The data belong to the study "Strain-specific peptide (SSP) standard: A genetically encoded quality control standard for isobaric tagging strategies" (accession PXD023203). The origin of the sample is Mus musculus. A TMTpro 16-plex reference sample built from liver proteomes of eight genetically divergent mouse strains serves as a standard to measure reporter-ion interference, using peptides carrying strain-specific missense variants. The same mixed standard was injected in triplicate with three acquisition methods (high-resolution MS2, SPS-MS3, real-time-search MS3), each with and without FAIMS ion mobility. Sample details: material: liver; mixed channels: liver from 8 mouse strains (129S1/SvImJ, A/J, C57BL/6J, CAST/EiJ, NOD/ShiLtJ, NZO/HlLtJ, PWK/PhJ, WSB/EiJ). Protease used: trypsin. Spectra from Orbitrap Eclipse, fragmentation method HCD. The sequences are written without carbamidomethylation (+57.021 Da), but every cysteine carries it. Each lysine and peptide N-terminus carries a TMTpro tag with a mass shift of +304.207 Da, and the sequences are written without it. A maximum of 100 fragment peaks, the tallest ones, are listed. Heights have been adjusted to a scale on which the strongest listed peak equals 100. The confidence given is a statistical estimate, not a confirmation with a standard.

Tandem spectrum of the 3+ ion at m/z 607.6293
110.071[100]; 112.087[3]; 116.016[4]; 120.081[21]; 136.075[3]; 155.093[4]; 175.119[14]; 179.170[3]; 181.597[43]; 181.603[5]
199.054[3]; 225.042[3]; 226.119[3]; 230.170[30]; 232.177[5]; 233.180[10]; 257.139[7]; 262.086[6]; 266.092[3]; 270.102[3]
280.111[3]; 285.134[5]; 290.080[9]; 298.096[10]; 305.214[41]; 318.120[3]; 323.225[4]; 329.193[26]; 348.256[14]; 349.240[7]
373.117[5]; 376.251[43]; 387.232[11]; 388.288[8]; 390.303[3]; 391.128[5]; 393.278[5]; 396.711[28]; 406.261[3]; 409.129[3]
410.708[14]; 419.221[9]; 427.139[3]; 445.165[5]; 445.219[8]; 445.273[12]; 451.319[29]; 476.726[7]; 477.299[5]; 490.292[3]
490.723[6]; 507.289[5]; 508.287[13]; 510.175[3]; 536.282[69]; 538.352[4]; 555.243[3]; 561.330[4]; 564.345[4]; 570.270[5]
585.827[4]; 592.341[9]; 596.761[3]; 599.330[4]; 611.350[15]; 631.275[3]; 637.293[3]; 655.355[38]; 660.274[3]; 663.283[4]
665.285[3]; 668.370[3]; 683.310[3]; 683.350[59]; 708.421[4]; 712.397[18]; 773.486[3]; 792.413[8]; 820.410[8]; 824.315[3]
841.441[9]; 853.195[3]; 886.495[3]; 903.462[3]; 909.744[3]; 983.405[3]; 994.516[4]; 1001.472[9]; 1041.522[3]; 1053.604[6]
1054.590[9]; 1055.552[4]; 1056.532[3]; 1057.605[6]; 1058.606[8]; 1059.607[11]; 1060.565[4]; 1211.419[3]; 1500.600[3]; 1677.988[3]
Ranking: {"ACFHCETCK": "confident"}
Modifications: only the fixed ones
Calculated monoisotopic mass: 1819.8665 Da
Precursor error: -0.2 ppm
Intensity explained: 57%
Cleavages seen: 8 of 8
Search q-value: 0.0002
Residues the ladder does not order: none
Peak assignments: 110.071 imm(H) | 120.081 imm(F) | 257.139 int FH-CO | 262.086 int TC | 270.102 int HC-CO | 285.134 int FH | 290.080 int CE | 298.096 int HC | 305.214 cleaved tag | 348.256 a1 | 373.117 int CET-H2O | 376.251 b1 | 391.128 int CET | 409.129 int HCE-H2O | 410.708 b4(2+) | 427.139 int HCE | 445.165 int CFH | 451.319 y1 | 490.723 b5(2+) | 508.287 a2 | 536.282 b2 | 555.243 b6(2+) | 596.761 b7-H2O(2+) | 611.350 y2 | 655.355 a3 | 683.350 b3 | 712.397 y3 | 792.413 a4 | 820.410 b4 | 841.441 y4 | 1001.472 y5